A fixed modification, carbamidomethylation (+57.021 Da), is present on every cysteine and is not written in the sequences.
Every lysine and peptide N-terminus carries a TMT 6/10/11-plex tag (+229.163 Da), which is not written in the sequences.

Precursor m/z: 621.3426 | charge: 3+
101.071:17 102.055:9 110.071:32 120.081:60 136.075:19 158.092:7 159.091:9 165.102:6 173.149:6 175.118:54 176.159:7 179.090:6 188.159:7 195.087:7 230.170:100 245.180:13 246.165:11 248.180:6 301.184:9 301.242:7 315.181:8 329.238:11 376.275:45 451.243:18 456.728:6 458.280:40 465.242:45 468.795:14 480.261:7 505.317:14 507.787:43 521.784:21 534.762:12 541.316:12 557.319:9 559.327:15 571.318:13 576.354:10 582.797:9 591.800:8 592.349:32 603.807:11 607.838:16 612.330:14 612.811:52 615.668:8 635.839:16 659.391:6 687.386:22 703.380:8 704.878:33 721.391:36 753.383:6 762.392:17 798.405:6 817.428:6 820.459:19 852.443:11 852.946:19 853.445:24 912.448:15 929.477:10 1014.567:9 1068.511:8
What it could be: {"NREWNIVESEK": 0.99}
Modified residues: only the fixed ones
Calculated mass: 1861.0100 Da
Mass error: -2.1 ppm
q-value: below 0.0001
Species: Mus musculus
Measured neutral mass: 1861.006 Da
Matched peaks:
101.071 17 unknown
102.055 9 immonium E
110.071 32 unknown
120.081 60 unknown
136.075 19 unknown
158.092 7 unknown
159.091 9 immonium W
165.102 6 unknown
173.149 6 unknown
175.118 54 unknown
176.159 7 unknown
179.090 6 unknown
188.159 7 unknown
195.087 7 unknown
230.170 100 whole tag
245.180 13 unknown
246.165 11 unknown
248.180 6 unknown
301.184 9 unknown
301.242 7 unknown
315.181 8 b3++
329.238 11 unknown
376.275 45 y1
451.243 18 unknown
456.728 6 b5-NH3++
458.280 40 unknown
465.242 45 b5++
468.795 14 unknown
480.261 7 unknown
505.317 14 y2
507.787 43 unknown
521.784 21 b6++
534.762 12 unknown
541.316 12 unknown
557.319 9 unknown
559.327 15 unknown
571.318 13 b7++
576.354 10 unknown
582.797 9 unknown
591.800 8 unknown
592.349 32 y3
603.807 11 unknown
607.838 16 unknown
612.330 14 b3-NH3
612.811 52 unknown
615.668 8 prec-NH3+++
635.839 16 b8++
659.391 6 unknown
687.386 22 unknown
703.380 8 y4-H2O
704.878 33 unknown
721.391 36 y4
753.383 6 unknown
762.392 17 unknown
798.405 6 b4-NH3
817.428 6 unknown
820.459 19 y5
852.443 11 unknown
852.946 19 unknown
853.445 24 unknown
912.448 15 b5-NH3
929.477 10 b5
1014.567 9 unknown
1068.511 8 unknown

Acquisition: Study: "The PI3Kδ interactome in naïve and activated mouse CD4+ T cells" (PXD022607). Sampled organism(s): Mus musculus. Conditions of this sample: material: CD4+ T cell blasts; extract: streptavidin affinity purification; mixed: p110δ-AviTag vs control pull-down, unstimulated vs TCR-stimulated. Digestion of the proteins employed trypsin. MS instrument: Q Exactive Plus | fragmentation: HCD.